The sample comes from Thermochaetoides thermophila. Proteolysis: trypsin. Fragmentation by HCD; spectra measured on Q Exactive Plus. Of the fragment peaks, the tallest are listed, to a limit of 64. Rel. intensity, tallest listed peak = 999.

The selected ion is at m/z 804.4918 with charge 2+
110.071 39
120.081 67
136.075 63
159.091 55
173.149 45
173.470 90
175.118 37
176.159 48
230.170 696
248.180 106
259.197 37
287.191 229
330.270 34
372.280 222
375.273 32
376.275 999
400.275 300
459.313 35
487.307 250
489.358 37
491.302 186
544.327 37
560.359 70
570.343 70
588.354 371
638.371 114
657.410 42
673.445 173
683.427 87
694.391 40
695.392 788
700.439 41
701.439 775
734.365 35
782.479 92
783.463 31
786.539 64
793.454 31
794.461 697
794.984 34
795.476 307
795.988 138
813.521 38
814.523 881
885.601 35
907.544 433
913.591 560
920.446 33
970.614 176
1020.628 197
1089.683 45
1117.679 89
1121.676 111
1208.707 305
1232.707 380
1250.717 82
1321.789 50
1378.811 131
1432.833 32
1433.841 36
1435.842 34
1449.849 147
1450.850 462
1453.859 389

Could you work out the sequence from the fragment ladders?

The precursor at m/z 804.4918, charge 2+, has a neutral mass of 1606.969 Da.

y series, read from the C-terminus, starting from water plus a proton (19.018):
y1 376.275: +357.257 = K(+229.16)
y2 491.302: +115.027 = D
y3 638.371: +147.069 = F
y4 695.392: +57.021 = G
y5 794.461: +99.069 = V
y6 907.544: +113.083 = L/I
y7 1020.628: +113.084 = L/I
y8 1121.676: +101.048 = T
y9 1208.707: +87.031 = S
y10 1321.789: +113.082 = L/I
End of the y ladder to MH+: 286.19 = G with the terminal +229.16

b series, reading in from the N-terminus, initial value a proton (1.007):
b1 287.191: +286.184 = G with the terminal +229.16
b2 400.275: +113.084 = L/I
b3 487.307: +87.032 = S
b4 588.354: +101.047 = T
b5 701.439: +113.085 = L/I
b6 814.523: +113.084 = L/I
b7 913.591: +99.068 = V
b8 970.614: +57.023 = G
b9 1117.679: +147.065 = F
b10 1232.707: +115.028 = D
Between the last b ion and the whole peptide (MH+ - H2O): 357.26 = K(+229.16)

The match is the peptide [TMT6plex]-GISTLIVGFDK[TMT6plex]. Its calculated mass is 1606.970 Da. Telling L from I takes more than these masses.

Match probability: 99%
Fragment assignments:
ion	m/z
F immonium	120.081
cleaved tag	230.170
a1+	259.197
b1+	287.191
a2+	372.280
y1+	376.275
b2+	400.275
a3+	459.313
b3+	487.307
y2+	491.302
a4+	560.359
b4-H2O+	570.343
b4+	588.354
y3+	638.371
a5+	673.445
b5-H2O+	683.427
y4+	695.392
b5+	701.439
y5+	794.461
b6+	814.523
a7+	885.601
y6+	907.544
b7+	913.591
b8+	970.614
y7+	1020.628
a9+	1089.683
b9+	1117.679
y8+	1121.676
y9+	1208.707
b10+	1232.707
y10+	1321.789